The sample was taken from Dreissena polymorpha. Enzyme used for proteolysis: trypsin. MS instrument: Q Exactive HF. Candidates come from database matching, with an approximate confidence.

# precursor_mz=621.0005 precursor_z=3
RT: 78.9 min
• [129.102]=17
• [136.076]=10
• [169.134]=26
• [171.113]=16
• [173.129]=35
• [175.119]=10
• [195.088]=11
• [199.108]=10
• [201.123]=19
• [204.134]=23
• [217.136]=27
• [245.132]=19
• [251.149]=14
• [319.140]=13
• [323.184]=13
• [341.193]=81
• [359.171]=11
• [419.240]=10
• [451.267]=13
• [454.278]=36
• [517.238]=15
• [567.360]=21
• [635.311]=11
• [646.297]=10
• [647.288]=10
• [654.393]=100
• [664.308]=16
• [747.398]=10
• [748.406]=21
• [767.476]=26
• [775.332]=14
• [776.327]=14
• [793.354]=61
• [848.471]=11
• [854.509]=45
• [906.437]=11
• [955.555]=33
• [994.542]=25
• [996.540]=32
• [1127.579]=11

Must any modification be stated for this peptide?
No reportable modification.

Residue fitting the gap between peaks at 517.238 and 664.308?
Between the peaks lies a gap of 147.070, matching phenylalanine (F), for which the residue mass is 147.068.

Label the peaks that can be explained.
204.134: y2 +GK
341.193: y3 +H
454.278: y4 +L
567.360: y5 +L
654.393: y6 +S
767.476: y7 +I
854.509: y8 +S
955.555: y9 +T
199.108: b2 +TP
517.238: b5 +FNG
664.308: b6 +F
793.354: b7 +E
906.437: b8 +L
129.102: y1-H2O
323.184: y3-H2O
646.297: b6-H2O
647.288: b6-NH3
776.327: b7-NH3
171.113: a2
173.129: int. SI-CO
195.088: int. HG
201.123: int. SI
251.149: int. LH
319.140: int. FNG
359.171: int. PFN
451.267: int. SLLH

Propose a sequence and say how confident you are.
{"TPFNGFELTSISLLHGK": 0.98}

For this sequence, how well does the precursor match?
The computed m/z is 621.0000; the error is therefore +0.8 ppm.

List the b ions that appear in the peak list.
b2, b5, b6, b7 and b8.

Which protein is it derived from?
Uncharacterized protein (DPMN_085285, A0A9D3YCG8), residues 602 to 618.

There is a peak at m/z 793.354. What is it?
The ion b7 gives the peak at m/z 793.354; it corresponds to the first 7 residues (TPFNGFE), charge 1+.